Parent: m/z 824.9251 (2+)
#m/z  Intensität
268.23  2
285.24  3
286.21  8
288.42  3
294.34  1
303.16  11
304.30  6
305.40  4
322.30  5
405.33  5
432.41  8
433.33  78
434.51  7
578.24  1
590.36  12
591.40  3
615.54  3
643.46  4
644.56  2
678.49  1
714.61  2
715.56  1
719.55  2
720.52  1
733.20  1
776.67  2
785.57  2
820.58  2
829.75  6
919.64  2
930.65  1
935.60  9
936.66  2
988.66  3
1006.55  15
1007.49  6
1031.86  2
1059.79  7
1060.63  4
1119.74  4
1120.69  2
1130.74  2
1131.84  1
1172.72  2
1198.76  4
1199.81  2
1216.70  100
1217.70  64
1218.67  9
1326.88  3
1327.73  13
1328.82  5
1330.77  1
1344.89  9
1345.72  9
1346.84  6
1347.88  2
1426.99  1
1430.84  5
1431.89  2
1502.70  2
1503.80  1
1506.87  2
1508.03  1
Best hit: [iTRAQ8plex]-QPIADTEASEQR
Probability: 0.99
Modified residues: an iTRAQ 8-plex tag on the N-terminus; Chemical formula: C61[13C]7H113N20[15N]O26; Theoretical neutral mass: 1647.8371 Da; Intensity explained: 63%; Bonds covered: 10 of 11; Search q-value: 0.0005; Order not shown by the fragments: Q11-R12
Ion assignments:
285.24: y2-18
286.21: y2-17
303.16: y2
405.33: a1
432.41: y3
433.33: b1
434.51: b1 iso1
590.36: y5
591.40: y5 iso1
615.54: a3
643.46: b3
644.56: b3 iso1
829.75: b5
930.65: b6
935.60: y8
936.66: y8 iso1
988.66: y9-18
1006.55: y9
1007.49: y9 iso1
1059.79: b7
1060.63: b7 iso1
1119.74: y10
1120.69: y10 iso1
1130.74: b8
1131.84: b8 iso1
1198.76: y11-18
1216.70: y11

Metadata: Species: Rattus rattus. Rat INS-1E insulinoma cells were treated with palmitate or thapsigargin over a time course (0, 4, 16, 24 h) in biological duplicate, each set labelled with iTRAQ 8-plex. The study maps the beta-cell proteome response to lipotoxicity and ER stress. Sample details: material: INS-1E insulinoma cells; strain: INS-1E. Cleaved with trypsin. Instrument and fragmentation method: LTQ Orbitrap Velos, CID. MS2 resolution: low (0.5 m/z tolerance).